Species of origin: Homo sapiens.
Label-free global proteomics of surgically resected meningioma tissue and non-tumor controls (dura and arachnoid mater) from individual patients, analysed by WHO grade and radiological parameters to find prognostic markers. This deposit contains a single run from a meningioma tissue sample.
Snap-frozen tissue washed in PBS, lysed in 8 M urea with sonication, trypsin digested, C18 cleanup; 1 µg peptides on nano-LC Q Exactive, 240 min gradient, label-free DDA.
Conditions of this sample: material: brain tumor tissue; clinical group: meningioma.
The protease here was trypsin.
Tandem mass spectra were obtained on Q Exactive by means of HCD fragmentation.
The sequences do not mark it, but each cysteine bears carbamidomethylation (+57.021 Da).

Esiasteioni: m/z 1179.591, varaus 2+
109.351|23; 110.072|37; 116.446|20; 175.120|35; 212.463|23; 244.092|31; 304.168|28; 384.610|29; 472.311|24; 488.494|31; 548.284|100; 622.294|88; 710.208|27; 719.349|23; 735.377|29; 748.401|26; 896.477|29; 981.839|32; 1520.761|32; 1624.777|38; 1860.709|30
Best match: (carb)-AELQHIATDDNLVFTVPEFR (0.35)
Labelled peaks:
* 110.072 = imm H
* 175.120 = y1
* 244.092 = b2
* 548.284 = y4
* 622.294 = b5
* 735.377 = b6
* 748.401 = y6